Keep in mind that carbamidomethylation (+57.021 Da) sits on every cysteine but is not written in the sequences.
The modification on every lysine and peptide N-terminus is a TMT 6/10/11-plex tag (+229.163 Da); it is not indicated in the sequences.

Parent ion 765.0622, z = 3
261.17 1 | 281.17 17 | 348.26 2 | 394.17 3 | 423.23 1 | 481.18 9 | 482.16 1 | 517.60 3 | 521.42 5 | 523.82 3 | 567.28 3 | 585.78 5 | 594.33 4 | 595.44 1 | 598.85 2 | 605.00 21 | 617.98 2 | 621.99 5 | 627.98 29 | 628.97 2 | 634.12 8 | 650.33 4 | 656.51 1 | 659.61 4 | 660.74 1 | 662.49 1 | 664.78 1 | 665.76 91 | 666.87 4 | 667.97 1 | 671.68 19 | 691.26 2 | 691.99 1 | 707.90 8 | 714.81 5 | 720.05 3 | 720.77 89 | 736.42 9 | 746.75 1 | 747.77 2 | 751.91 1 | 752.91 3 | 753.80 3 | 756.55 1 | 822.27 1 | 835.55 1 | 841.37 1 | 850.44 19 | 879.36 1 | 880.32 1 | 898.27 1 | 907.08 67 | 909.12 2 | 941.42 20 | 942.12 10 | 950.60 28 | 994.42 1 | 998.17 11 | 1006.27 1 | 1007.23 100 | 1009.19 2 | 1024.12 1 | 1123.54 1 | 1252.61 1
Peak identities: 281.17 y2 +FD; 394.17 y3 +L; 481.18 y4 +S; 594.33 y5 +L; 521.42 b5^2+; 585.78 b6^2+ +E; 650.33 b7^2+ +E; 707.90 b8^2+ +D; 736.42 b9^2+ +G; 850.44 b11^2+ +PM; 907.08 b12^2+ +L; 950.60 b13^2+ +S; 1007.23 b14^2+ +L; 617.98 y11-H2O^2+; 941.42 b13-H2O^2+; 998.17 b14-H2O^2+; 482.16 y4 isotope; 595.44 y5 isotope
Best match: KEEPVEEDGPMLSLFD (confidence 99%)
Molecular formula: C96[13C]8H163N19[15N]2O34S; Monoisotopic mass: 2292.1601 Da; From protein: Large subunit ribosomal protein LP2 (PAPYR_6855, A0ABQ8UFR8); Precursor neutral mass: 2292.165 Da

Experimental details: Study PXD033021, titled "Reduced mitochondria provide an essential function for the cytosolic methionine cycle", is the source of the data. Sample species: Paratrimastix pyriformis. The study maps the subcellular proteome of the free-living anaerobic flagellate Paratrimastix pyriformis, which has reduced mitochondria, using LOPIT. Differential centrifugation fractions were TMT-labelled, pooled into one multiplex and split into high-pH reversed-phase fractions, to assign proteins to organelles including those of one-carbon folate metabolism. Sample details: material: cells; tmt channels: differential centrifugation subcellular fractions (LOPIT). Enzyme: trypsin. Recorded with CID fragmentation (instrument: Orbitrap Fusion). MS2 resolution: low (0.5 m/z tolerance).